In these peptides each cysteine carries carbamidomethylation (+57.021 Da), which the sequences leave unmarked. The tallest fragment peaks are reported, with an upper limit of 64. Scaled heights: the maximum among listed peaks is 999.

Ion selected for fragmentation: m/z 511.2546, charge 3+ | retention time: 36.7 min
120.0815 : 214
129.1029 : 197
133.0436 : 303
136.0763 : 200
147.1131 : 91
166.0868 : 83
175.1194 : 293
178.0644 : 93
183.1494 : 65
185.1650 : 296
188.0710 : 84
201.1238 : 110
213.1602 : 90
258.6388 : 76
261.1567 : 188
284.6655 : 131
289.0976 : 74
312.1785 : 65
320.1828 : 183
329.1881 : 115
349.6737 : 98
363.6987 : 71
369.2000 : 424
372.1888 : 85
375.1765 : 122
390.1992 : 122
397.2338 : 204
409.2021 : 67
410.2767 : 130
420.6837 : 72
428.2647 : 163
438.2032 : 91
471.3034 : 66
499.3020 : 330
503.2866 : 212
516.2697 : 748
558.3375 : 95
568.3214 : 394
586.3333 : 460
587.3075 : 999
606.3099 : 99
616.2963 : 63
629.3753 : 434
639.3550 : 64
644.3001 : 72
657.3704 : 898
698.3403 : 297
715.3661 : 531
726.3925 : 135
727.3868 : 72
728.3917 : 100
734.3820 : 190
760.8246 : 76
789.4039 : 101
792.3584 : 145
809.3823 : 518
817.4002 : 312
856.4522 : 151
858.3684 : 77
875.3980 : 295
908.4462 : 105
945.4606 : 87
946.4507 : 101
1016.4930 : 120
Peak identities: 120.0815 is imm. F, 133.0436 is imm. C(cam), 175.1194 is y1, 258.6388 is y4(2+), 284.6655 is b6-H2O(2+), 289.0976 is internal CQ, 312.1785 is y2, 320.1828 is b7-H2O(2+), 329.1881 is b7(2+), 349.6737 is y6-NH3(2+), 369.2000 is y3, 409.2021 is b8(2+), 428.2647 is b4, 438.2032 is y7(2+), 471.3034 is a5, 499.3020 is b5, 516.2697 is y4, 558.3375 is a6, 568.3214 is b6-H2O, 586.3333 is b6, 587.3075 is y5, 629.3753 is a7, 639.3550 is b7-H2O, 657.3704 is b7, 698.3403 is y6-NH3, 715.3661 is y6, 789.4039 is a8, 817.4002 is b8, 858.3684 is y7-NH3, 875.3980 is y7, 945.4606 is b9, 1016.4930 is b10
Ranked matches:
1. RTGLASACQAFGHR	0.99
Modified residues: only the fixed ones
Chemical formula: C63H102N24O19S
Theoretical neutral mass: 1530.7474 Da
Bond coverage: 10 of 13
Precursor neutral mass: 1530.742 Da
Stretches of unproven order: R1-L4
Further peaks fit a co-eluting peptide: IVTREEQF, 2+, precursor 511.27. Ions: 166.0868 is y1, 213.1602 is b2, 728.3917 is b6, 809.3823 is y6, 856.4522 is b7, 908.4462 is y7

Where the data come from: The proteins had been digested by trypsin. Spectra from Q Exactive, fragmentation method HCD.